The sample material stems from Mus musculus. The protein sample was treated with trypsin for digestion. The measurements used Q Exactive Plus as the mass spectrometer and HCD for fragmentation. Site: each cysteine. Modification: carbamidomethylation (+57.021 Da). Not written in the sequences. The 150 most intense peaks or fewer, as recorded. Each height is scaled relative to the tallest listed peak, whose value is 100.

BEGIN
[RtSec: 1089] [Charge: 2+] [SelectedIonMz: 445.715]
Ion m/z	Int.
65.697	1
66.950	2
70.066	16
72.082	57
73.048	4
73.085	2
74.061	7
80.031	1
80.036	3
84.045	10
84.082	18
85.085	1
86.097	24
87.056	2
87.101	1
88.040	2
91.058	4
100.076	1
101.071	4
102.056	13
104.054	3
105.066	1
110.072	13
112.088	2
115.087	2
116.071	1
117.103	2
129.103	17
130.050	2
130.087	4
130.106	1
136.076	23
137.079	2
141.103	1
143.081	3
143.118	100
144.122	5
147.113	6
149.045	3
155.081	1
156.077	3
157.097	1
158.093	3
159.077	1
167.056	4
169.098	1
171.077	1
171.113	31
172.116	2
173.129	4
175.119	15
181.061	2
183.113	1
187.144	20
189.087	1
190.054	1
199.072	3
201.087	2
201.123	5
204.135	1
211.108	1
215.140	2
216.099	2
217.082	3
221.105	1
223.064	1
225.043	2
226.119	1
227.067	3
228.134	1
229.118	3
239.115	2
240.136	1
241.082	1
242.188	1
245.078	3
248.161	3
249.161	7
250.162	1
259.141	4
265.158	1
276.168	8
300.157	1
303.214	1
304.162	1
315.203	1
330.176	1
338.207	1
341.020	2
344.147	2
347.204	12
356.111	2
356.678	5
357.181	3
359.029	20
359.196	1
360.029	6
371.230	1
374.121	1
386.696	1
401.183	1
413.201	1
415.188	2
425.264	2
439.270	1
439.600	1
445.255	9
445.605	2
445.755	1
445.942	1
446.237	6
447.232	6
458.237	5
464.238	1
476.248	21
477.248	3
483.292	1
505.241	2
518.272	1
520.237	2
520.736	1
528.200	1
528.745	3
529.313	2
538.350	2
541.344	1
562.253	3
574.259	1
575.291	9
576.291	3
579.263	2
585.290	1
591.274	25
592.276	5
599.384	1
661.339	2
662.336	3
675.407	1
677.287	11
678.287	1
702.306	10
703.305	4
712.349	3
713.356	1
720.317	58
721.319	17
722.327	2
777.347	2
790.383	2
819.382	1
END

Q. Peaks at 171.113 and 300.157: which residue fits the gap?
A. The difference is 129.044, which corresponds to glutamate (E), residue mass 129.043.

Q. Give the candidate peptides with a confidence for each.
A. AVEDEATR [firm, 99%]

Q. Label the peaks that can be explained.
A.
175.119 y1
276.168 y2
347.204 y3
476.248 y4
591.274 y5
720.317 y6
819.382 y7
171.113 b2
300.157 b3
415.188 b4
158.093 y1-NH3
259.141 y2-NH3
330.176 y3-NH3
458.237 y4-H2O
702.306 y6-H2O
143.118 a2
201.087 int. EA
201.123 int. VE-CO
211.108 int. VE-H2O
217.082 int. ED-CO
227.067 int. ED-H2O
229.118 int. VE
245.078 int. ED
344.147 int. VED
356.111 int. EDE-H2O
374.121 int. EDE
72.082 immonium V
74.061 immonium T
84.045 immonium E-H2O
88.040 immonium D
102.056 immonium E
112.088 immonium R-NH3
73.085 immonium V+i
144.122 a2+i
172.116 b2+i
477.248 y4+i
592.276 y5+i
703.305 y6-H2O+i
721.319 y6+i
722.327 y6+2i